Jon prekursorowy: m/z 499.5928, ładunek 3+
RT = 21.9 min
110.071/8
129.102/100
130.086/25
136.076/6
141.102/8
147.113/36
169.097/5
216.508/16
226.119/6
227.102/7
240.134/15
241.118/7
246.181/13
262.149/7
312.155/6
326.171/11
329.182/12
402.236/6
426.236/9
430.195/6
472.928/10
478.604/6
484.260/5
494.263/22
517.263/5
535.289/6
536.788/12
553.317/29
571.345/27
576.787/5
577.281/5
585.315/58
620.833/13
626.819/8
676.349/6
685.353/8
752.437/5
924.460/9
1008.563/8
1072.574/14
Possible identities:
1. MIRNISQHDGPTK - 90%
PTMs: none | Chemical formula: C62H105N21O20S | Precursor error: +0.0 ppm | Matched intensity: 34% | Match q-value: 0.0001 | Measured neutral mass: 1495.757 Da | Residues the ladder does not order: M1-I2, R3-H8, P11-T12
Interpreted peaks: y1-H2O = 129.102; y1 = 147.113; y1-NH3 = 130.086; y11^2 = 626.819; imm(H) = 110.071; y4 = 402.236; b10^2 = 576.787; y5 = 517.263
Likely interfering peptide: KEAPPM(+15.99)EKPEVVK (3+, m/z 499.94): y2 = 246.181; b3 = 329.182; b4 = 426.236; y5 = 571.345; y9 = 1072.574

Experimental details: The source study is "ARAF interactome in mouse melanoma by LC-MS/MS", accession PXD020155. Source species: Mus musculus. The study asks which proteins bind ARAF in NRAS-mutated mouse melanoma cells. Endogenous ARAF was immunoprecipitated from ARAF-only cells (BRAF and CRAF double knockout, 5 replicates) and from control cells with shRNA knockdown of ARAF (4 replicates). The immune complexes were compared by label-free quantitative LC-MS/MS. Recorded for this sample: strain: NRAS-mutated mouse melanoma cells; material: cultured melanoma cells; medium: HAM F-12 with 10% fetal bovine serum; extract: anti-ARAF immunoprecipitation, on-bead tryptic digest. The digest was prepared with trypsin. MS2 spectra: HCD, acquired on Q Exactive HF-X.